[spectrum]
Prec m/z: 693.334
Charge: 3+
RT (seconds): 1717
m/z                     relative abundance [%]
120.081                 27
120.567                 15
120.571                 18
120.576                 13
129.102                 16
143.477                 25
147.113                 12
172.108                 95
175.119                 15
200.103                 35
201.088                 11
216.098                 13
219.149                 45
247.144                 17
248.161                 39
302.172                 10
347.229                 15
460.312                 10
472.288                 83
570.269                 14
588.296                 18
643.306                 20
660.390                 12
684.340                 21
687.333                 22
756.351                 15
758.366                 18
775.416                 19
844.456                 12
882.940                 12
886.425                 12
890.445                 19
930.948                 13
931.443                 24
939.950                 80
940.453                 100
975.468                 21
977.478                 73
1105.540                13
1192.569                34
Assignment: AANSK[Carboxymethyl]DIQSQSDDEALVTK 45%
Precursor neutral mass: 2076.980 Da
Peaks accounted for: y1-H2O = 129.10, y1 = 147.11, y2 = 248.16, y3 = 347.23, y4 = 460.31, y6 = 660.39, parent-H2O³⁺ = 687.33, b7 = 758.37, y7 = 775.42, b8 = 886.43, y8 = 890.45, y9 = 977.48, y10 = 1105.54, y11 = 1192.57

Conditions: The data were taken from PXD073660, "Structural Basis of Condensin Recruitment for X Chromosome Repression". organism=Caenorhabditis elegans. The sample: treatment: BS3 cross-linking; dose: 0.5 mM BS3; extract: in-gel trypsin digest of cross-linked bands. Cleaved with trypsin. Mass spectrometer: Orbitrap Ascend.